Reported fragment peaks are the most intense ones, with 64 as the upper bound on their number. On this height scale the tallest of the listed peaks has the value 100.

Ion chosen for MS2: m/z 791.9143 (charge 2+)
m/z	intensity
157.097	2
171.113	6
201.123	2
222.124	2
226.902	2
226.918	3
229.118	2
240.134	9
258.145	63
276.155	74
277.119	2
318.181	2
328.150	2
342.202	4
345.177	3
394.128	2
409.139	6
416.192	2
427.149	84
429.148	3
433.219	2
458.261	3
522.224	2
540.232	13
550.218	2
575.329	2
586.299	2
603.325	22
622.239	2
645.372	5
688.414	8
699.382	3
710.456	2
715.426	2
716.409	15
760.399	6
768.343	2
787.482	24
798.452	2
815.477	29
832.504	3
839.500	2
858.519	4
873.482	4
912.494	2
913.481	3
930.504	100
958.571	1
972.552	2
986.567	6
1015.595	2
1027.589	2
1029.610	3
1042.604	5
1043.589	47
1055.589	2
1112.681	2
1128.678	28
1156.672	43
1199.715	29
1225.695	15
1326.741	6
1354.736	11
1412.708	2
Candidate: AVFERLVDIIC[+47.9847]EK - 0.90
Modified residues: trioxidation on C11
Elemental formula: C69H115N17O23S
Precursor error: +4.3 ppm
Matched intensity: 81%
Precursor neutral mass: 1581.814 Da
Stretches of unproven order: A1-V2, E4-R5, E12-K13
Fragment assignments:
276.155  y2
427.149  y3
540.232  y4
768.343  y6
1412.708  y11
171.113  b2
318.181  b3
603.325  b5
716.409  b6
815.477  b7
930.504  b8
1043.589  b9
1156.672  b10
258.145  y2-H2O
409.139  y3-H2O
522.224  y4-H2O
586.299  b5-NH3
699.382  b6-NH3
798.452  b7-NH3
912.494  b8-H2O
913.481  b8-NH3
575.329  a5
688.414  a6
787.482  a7
1015.595  a9
1128.678  a10
201.123  internal DI-CO
229.118  internal DI
277.119  internal FE
342.202  internal DII
394.128  internal IC[+47.9847]E
433.219  internal FER

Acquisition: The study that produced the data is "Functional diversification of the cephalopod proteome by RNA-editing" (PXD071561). Taxon: Doryteuthis pealeii. Protein digestion was performed with trypsin. The mass spectrometer used was Orbitrap Exploris 480, with HCD as the fragmentation method.